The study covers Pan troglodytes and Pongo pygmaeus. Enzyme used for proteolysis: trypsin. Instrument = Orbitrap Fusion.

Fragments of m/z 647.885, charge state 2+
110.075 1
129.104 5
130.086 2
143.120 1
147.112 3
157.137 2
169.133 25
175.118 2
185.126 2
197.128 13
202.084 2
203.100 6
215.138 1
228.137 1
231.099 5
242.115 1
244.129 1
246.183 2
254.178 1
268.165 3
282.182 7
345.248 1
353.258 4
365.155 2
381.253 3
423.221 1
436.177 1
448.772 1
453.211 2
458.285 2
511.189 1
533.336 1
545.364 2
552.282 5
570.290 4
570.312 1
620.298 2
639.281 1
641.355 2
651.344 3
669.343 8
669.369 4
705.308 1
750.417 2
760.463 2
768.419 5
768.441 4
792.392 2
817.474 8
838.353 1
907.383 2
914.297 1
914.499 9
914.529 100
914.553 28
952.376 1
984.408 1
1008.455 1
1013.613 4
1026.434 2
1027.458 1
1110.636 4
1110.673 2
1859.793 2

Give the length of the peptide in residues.
Its length is 13 residues.

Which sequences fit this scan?
LAPVPGSQTVVVK (0.99)

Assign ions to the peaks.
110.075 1 unassigned
129.104 5 y1-H2O
130.086 2 y1-NH3
143.120 1 unassigned
147.112 3 y1
157.137 2 unassigned
169.133 25 int. PV-CO
175.118 2 unassigned
185.126 2 b2
197.128 13 int. PV
202.084 2 unassigned
203.100 6 unassigned
215.138 1 unassigned
228.137 1 unassigned
231.099 5 unassigned
242.115 1 int. PGS
244.129 1 unassigned
246.183 2 y2
254.178 1 unassigned
268.165 3 int. APV
282.182 7 b3
345.248 1 y3
353.258 4 unassigned
365.155 2 unassigned
381.253 3 b4
423.221 1 unassigned
436.177 1 unassigned
448.772 1 y9-H2O++
453.211 2 unassigned
458.285 2 unassigned
511.189 1 unassigned
533.336 1 unassigned
545.364 2 y5
552.282 5 unassigned
570.290 4 int. PGSQTV
570.312 1 unassigned
620.298 2 unassigned
639.281 1 unassigned
641.355 2 unassigned
651.344 3 unassigned
669.343 8 unassigned
669.369 4 unassigned
705.308 1 unassigned
750.417 2 b8
760.463 2 y7
768.419 5 unassigned
768.441 4 unassigned
792.392 2 unassigned
817.474 8 y8
838.353 1 unassigned
907.383 2 unassigned
914.297 1 unassigned
914.499 9 unassigned
914.529 100 y9
914.553 28 unassigned
952.376 1 unassigned
984.408 1 unassigned
1008.455 1 unassigned
1013.613 4 y10
1026.434 2 unassigned
1027.458 1 unassigned
1110.636 4 y11
1110.673 2 unassigned
1859.793 2 unassigned

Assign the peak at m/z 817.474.
At m/z 817.474 the ion is y8, which denotes the last 8 residues (GSQTVVVK), charge 1+.

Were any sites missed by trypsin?
None were missed.

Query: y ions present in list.
y1, y2, y3, y5, y7, y8, y9, y10 and y11.